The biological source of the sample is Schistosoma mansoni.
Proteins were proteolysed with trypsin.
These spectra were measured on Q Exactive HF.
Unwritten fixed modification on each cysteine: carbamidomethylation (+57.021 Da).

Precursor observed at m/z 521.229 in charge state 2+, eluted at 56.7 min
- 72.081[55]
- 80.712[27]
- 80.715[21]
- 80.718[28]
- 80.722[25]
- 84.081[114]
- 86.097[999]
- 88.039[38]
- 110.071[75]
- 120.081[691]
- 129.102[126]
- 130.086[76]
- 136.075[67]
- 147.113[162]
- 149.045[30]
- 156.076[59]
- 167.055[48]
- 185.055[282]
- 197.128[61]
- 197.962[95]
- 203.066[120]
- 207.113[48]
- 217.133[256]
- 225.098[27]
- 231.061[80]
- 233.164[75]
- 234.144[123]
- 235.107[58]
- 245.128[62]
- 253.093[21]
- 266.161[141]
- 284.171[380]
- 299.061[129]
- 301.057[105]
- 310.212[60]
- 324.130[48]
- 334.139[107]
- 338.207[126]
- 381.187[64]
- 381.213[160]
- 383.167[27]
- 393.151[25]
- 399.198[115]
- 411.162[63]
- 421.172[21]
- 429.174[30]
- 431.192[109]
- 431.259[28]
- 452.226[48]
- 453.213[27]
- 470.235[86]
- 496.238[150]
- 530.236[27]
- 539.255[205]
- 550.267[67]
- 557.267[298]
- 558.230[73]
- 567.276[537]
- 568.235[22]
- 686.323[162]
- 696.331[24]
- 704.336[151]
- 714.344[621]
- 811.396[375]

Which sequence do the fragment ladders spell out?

Precursor at m/z 521.229 and 2+, hence neutral mass 1040.443 Da.

The y ions, taken from the C-terminus, build up from water plus a proton (19.018):
y1 147.113: +128.095 = K
y2 234.144: +87.031 = S
y3 381.213: +147.069 = F
y4 496.238: +115.025 = D
y5 567.276: +71.038 = A
y6 714.344: +147.068 = F
y7 811.396: +97.052 = P
Last y ion to MH+: 230.05 = perhaps D + D

Putting the steps together: [gap 230.05]PFADFSK. This is not a full sequence.

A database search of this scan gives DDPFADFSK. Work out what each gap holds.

DD weighs 230.054, for the gap of 230.05.
The peptide's calculated mass is 1040.445 Da.

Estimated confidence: very high, 99%
Peak assignments:
84.081	K-17 immonium
88.039	a1
120.081	F immonium
129.102	y1-18
130.086	y1-17
147.113	y1
203.066	a2
231.061	b2
234.144	y2
334.139	internal-FAD
381.213	y3
421.172	internal-ADFS
431.192	internal-DPFA
496.238	y4
567.276	y5
696.331	y6-18
714.344	y6
811.396	y7